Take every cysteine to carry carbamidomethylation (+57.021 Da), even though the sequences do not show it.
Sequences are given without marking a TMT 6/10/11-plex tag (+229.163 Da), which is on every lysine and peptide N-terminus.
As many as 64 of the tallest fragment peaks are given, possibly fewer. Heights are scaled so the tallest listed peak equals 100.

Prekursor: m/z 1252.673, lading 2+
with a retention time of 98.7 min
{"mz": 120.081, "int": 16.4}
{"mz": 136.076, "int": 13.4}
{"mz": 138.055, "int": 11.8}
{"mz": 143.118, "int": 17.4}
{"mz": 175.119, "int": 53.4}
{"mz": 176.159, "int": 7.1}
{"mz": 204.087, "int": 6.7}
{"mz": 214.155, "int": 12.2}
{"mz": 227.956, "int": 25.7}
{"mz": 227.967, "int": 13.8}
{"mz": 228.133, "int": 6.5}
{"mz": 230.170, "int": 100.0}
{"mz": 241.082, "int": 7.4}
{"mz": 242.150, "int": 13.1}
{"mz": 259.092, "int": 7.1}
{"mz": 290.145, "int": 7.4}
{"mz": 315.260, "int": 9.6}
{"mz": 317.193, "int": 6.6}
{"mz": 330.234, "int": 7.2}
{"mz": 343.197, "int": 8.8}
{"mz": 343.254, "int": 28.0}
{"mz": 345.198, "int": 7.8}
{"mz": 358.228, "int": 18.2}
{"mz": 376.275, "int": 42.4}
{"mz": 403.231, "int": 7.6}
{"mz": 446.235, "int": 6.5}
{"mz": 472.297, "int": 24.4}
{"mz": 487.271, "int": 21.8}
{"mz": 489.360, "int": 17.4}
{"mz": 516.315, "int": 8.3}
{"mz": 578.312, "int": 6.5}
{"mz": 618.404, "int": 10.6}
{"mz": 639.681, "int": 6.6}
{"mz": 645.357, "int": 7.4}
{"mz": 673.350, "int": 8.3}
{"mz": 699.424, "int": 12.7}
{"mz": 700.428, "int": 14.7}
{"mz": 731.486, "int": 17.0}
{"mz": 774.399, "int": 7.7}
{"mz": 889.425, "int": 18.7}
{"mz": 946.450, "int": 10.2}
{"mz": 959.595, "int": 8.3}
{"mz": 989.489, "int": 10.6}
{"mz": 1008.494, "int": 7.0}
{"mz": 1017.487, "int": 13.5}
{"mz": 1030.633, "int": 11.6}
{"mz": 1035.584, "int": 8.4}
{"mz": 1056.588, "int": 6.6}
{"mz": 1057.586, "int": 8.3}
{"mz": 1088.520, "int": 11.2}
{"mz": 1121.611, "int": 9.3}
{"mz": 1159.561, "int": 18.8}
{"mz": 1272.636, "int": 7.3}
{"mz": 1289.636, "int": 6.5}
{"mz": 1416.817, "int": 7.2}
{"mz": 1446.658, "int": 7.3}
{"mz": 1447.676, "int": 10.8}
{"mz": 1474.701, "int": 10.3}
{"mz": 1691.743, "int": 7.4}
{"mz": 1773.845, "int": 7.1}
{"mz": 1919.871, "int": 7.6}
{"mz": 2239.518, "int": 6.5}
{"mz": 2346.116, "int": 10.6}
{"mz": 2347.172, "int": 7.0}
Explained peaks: 230.170 whole tag, 330.234 a1+, 343.197 internal-AALS, 358.228 b1+, 376.275 y1+, 487.271 b2+, 489.360 y2+, 618.404 y3+, 645.357 a3+, 673.350 b3+, 731.486 y4+, 774.399 b4+, 889.425 b5+, 946.450 b6+, 959.595 y6+, 989.489 a7+, 1017.487 b7+, 1030.633 y7+, 1088.520 b8+, 1159.561 b9+, 1272.636 b10+, 1416.817 y11+, 1474.701 b12+, 1773.845 b15+
Assignment: QEWTDGAAALSDALDLEIK, probability 0.99
Modifications: only the fixed ones | Chemical formula: C105[13C]8H180N24[15N]2O37 | Theoretical neutral mass: 2503.3212 Da | Intensity explained: 47% | Cleavages seen: 16 of 18 | Precursor neutral mass: 2503.331 Da | Order taken from the database: S11-D12, L14-D15

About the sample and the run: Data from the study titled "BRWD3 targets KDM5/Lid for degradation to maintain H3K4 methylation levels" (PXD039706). Sample origin: Drosophila melanogaster. Sample conditions: material: embryos; time: 18-24 h after egg laying; extract: anti-HA immunoprecipitation; mixed conditions: BRWD3-HA IP and Oregon-R control IP, 3 replicates each. Protein digestion was performed with trypsin. Recorded with HCD fragmentation (instrument: Orbitrap Fusion).